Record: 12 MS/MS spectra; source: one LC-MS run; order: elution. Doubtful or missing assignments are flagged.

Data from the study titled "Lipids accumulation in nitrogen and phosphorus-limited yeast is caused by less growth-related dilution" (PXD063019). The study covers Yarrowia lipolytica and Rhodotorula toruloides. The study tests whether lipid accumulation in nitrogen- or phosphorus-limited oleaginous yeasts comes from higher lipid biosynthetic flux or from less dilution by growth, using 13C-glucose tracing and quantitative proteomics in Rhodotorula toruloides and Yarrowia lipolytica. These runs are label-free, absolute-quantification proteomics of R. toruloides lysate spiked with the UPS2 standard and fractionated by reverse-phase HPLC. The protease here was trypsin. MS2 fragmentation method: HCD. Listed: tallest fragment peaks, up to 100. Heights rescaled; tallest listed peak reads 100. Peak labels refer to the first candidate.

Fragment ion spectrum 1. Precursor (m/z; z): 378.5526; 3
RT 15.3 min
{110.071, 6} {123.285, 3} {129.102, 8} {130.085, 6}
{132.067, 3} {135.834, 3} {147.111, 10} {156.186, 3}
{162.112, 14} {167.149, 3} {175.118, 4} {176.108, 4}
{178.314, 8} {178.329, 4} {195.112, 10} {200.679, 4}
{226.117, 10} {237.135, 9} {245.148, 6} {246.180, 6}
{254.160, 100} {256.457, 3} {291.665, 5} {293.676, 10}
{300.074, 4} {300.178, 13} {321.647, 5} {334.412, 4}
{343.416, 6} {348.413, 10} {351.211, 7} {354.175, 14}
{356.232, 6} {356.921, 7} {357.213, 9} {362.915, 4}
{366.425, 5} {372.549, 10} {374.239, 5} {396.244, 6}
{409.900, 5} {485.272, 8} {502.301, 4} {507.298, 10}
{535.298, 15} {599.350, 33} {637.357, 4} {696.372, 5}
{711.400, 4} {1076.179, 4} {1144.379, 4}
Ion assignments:
- y1, 147.111
- y2, 246.180
- y3, 374.239
- y4, 502.301
- y5, 599.350
- y5^2+, 300.178
- b2, 254.160
- b3, 351.211
- b3^2+, 176.108
- b5, 535.298
- y1-18, 129.102
- y1-17, 130.085
- y3-17, 357.213
- y4-17, 485.272
- y5-17^2+, 291.665
- b2-17, 237.135
- a5, 507.298
- p-18^3+, 372.549
- internal PP, 195.112
- internal PQ, 226.117
- internal PQQ, 354.175
Best candidate: RPPPSPQQVK [98%]

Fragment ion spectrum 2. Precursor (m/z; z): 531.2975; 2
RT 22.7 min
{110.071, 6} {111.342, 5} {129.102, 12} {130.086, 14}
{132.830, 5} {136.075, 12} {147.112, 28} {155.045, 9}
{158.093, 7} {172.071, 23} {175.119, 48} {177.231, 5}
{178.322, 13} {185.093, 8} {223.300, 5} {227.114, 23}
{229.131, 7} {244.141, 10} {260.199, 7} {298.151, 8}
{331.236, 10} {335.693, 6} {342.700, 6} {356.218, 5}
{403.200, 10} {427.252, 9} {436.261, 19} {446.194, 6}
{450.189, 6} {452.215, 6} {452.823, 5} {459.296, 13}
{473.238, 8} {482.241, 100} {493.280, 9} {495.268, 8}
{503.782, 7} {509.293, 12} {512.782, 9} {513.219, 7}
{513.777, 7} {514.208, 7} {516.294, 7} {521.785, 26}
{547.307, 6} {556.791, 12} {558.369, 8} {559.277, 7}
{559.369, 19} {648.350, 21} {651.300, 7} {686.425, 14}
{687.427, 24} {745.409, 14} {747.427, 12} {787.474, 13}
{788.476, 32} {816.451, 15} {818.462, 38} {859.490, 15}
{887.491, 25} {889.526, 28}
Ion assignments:
- y1, 175.119
- y5, 547.307
- y6, 648.350
- y7, 747.427
- y8, 818.462
- b2, 244.141
- b7, 745.409
- b8, 816.451
- b9, 887.491
- y1-17, 158.093
- y2-17, 229.131
- b2-17, 227.114
- b3-17, 298.151
- a9, 859.490
Best candidate: SRAVTMVAAR [98%]
Probable co-eluting peptide: GNTTQVQAIK, charge 2, m/z 530.29; its peaks: y1 147.112, b2 172.071, y2 260.199, y3 331.236, y4 459.296, y5 558.369, y6 686.425, y7 787.474

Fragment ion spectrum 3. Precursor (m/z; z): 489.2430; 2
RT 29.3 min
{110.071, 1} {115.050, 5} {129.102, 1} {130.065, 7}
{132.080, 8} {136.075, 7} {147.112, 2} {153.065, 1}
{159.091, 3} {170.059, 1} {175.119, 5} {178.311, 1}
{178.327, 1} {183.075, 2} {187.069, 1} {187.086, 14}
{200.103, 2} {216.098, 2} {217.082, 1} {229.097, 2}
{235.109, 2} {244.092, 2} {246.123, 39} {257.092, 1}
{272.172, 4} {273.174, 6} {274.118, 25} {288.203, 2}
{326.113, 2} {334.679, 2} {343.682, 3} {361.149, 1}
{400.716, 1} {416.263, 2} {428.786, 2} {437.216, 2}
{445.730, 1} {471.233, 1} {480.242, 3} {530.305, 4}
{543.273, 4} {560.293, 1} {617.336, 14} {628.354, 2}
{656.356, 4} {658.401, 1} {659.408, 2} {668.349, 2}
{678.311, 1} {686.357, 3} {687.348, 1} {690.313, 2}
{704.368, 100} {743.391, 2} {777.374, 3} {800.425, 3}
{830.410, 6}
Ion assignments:
- y1, 175.119
- y2, 288.203
- y3, 416.263
- y4, 530.305
- y5, 617.336
- y6, 704.368
- y7^2+, 445.730
- b2, 274.118
- b3, 361.149
- y6-18, 686.357
- y6-17, 687.348
- y6-18^2+, 343.682
- y7-17^2+, 437.216
- a2, 246.123
- p-18^2+, 480.242
- imm(W), 159.091
Best candidate: SWSSNQLR [98%]

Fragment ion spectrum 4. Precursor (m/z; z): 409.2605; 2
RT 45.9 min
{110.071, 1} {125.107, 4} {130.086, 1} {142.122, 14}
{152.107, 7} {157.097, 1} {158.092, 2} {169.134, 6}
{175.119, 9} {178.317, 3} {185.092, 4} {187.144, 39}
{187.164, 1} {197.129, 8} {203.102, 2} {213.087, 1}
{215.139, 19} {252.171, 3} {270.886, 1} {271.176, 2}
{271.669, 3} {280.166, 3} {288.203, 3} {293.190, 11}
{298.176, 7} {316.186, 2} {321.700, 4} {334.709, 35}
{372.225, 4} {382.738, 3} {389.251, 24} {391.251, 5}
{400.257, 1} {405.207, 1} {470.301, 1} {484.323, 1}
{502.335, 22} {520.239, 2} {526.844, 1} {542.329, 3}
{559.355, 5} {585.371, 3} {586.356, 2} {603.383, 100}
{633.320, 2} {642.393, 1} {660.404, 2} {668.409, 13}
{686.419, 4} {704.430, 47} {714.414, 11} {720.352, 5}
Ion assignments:
- y1, 175.119
- y2, 288.203
- y3, 389.251
- y4, 502.335
- y5, 603.383
- y6, 704.430
- b2, 215.139
- b3, 316.186
- y1-17, 158.092
- y2-17, 271.176
- y3-17, 372.225
- y4-18, 484.323
- y5-18, 585.371
- y5-17, 586.356
- y5-18^2+, 293.190
- y6-18, 686.419
- b2-18, 197.129
- b3-18, 298.176
- a2, 187.144
- p-18^2+, 400.257
- internal TT-18, 185.092
- internal TT, 203.102
Best candidate: LTTLTLR [98%]

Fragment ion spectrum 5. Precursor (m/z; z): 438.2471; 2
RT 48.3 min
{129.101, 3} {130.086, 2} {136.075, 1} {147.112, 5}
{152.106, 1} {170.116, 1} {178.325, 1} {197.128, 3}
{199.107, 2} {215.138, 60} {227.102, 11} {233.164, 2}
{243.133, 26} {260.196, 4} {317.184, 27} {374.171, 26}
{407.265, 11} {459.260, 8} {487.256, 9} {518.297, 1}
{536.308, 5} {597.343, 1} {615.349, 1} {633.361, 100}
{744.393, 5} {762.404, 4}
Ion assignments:
- y1, 147.112
- y2, 260.196
- y3, 407.265
- y4, 536.308
- y5, 633.361
- y5^2+, 317.184
- y6, 762.404
- b2, 243.133
- y1-18, 129.101
- y1-17, 130.086
- y4-18, 518.297
- y5-18, 615.349
- y6-18, 744.393
- a2, 215.138
- internal EP-28, 199.107
- internal EP, 227.102
- internal PEF, 374.171
- internal PEFI, 487.256
Best candidate: LEPEFIK [99%]

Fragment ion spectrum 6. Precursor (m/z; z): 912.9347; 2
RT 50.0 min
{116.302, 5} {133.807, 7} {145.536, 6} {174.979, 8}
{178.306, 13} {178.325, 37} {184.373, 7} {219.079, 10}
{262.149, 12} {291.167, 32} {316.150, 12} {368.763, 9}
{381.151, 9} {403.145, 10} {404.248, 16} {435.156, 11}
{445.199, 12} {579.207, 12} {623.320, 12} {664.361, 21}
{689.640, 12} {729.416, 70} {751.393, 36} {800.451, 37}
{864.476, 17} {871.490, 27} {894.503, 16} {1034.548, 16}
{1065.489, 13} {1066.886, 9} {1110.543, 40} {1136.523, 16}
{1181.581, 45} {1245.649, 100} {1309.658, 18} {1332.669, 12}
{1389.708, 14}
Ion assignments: -
Best candidate: no peptide assigned

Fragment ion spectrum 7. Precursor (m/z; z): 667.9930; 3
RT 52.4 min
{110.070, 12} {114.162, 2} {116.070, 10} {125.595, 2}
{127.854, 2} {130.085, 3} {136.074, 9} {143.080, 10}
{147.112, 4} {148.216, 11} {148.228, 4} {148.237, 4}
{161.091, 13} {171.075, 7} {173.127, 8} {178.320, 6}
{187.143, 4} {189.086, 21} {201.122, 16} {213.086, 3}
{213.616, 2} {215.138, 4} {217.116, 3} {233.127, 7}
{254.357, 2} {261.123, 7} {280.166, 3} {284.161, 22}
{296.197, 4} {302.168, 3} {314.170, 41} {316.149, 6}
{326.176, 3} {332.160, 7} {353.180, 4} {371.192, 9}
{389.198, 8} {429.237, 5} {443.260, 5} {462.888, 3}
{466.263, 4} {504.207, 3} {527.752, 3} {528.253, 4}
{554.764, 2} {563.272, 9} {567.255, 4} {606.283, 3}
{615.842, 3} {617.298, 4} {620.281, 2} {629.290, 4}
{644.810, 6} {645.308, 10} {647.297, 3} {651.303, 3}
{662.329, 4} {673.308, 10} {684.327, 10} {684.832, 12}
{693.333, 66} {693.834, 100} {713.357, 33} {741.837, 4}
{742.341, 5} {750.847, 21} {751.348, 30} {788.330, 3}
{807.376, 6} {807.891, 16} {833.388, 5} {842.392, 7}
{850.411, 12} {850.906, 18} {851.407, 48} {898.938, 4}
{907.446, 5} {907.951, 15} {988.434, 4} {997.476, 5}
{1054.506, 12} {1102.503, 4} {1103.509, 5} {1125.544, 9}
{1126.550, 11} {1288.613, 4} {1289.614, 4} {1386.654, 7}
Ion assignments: -
Best candidate: no reliable match

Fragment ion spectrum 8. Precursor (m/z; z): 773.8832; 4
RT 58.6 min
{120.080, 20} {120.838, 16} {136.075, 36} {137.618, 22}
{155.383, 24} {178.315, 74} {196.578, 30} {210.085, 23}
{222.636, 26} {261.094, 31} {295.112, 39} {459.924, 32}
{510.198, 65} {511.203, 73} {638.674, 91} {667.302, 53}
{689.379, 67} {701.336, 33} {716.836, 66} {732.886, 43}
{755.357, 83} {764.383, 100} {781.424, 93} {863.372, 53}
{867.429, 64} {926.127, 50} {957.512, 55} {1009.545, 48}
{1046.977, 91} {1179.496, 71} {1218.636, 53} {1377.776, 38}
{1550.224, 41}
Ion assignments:
- y10, 1009.545
- y14, 1377.776
- y14^2+, 689.379
- y14^3+, 459.924
- y15^2+, 732.886
- y16^2+, 781.424
- y20^2+, 957.512
- y20^3+, 638.674
- y27^3+, 926.127
- b11, 1179.496
Best candidate: GSTAPQQHQEDPPGTPSPSALSNALAAHVAR [60%]

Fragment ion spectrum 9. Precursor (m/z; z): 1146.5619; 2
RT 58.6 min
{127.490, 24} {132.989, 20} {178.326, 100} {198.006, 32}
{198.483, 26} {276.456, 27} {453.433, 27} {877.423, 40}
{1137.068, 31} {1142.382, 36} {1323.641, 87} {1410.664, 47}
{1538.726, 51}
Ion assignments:
- y11, 1323.641
- y12, 1410.664
- y13, 1538.726
Best candidate: NIGGPMALQSPQAAAYQYQQR [60%]

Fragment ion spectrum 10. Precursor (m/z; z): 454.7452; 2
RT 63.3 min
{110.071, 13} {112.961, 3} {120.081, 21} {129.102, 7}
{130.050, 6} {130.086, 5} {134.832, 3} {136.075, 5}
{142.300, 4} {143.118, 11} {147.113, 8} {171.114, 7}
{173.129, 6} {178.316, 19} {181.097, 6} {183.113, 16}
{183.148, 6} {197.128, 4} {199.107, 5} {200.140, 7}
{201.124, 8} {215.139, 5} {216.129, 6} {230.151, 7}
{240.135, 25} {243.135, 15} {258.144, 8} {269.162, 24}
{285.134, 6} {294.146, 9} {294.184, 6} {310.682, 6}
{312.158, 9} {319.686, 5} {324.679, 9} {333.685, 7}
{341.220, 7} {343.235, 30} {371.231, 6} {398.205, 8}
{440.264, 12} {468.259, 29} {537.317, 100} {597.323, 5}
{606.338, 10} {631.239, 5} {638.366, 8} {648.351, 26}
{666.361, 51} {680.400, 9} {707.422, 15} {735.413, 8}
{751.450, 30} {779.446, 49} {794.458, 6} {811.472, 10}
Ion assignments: -
Best candidate: unidentified

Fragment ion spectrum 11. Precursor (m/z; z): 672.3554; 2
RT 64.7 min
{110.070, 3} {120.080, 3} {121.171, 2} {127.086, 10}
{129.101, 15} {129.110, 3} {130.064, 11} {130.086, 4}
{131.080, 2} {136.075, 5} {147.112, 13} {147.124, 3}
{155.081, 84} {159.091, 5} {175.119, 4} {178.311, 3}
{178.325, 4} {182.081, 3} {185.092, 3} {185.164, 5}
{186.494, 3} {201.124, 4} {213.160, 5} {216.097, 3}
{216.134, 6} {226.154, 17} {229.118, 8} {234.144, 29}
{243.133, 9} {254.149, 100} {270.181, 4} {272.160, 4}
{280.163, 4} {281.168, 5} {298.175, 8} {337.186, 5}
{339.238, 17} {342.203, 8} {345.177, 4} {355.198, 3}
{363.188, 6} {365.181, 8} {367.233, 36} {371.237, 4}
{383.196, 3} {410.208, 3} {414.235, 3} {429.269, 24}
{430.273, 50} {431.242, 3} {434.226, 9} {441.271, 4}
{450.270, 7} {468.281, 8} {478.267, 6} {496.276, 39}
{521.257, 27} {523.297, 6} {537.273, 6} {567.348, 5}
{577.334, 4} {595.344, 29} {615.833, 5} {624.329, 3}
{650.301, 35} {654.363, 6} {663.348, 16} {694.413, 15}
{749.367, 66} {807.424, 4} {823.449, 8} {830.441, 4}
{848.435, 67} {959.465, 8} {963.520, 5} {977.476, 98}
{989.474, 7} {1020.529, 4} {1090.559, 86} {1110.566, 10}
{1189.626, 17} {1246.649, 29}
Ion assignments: -
Best candidate: unknown

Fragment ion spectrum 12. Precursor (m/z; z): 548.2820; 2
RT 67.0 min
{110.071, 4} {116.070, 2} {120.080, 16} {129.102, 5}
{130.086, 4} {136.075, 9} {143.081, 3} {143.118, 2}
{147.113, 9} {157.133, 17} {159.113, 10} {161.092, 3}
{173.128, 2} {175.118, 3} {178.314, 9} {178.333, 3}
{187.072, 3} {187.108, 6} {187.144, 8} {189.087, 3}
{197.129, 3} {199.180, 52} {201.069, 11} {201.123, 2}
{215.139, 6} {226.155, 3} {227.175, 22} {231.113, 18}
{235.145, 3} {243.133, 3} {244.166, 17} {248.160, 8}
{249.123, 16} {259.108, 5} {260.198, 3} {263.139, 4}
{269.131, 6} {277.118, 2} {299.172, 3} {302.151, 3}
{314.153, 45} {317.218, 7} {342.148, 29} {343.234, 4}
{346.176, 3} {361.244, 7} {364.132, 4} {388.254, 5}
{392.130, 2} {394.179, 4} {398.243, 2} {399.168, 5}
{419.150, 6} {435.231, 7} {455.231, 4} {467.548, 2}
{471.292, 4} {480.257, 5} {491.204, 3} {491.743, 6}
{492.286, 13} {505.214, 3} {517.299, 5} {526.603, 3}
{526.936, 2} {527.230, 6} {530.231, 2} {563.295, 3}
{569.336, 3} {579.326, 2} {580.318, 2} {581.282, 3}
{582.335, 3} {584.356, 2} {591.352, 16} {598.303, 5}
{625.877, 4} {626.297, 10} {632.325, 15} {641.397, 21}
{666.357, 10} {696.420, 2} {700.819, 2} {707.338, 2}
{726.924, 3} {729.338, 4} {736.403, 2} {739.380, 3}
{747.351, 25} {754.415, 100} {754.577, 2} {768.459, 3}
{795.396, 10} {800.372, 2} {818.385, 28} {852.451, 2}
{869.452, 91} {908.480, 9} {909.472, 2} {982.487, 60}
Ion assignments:
- y1, 147.113
- y2, 248.160
- y3, 361.244
- y4, 492.286
- y5, 591.352
- y6, 754.415
- y7, 982.487
- y7^2+, 491.743
- b2, 342.148
- b3, 505.214
- y1-18, 129.102
- y1-17, 130.086
- y3-18, 343.234
- y6-18, 736.403
- a2, 314.153
- internal YVM, 394.179
- imm(Y), 136.075
Best candidate: LC(+125.05)YVMLTK [98%]
Probable co-eluting peptide: ILC(+125.05)GIQVPK, charge 2, m/z 548.31; its peaks: b2 227.175, y2 244.166, b3 455.231, y4 471.292, y6 641.397, y7 869.452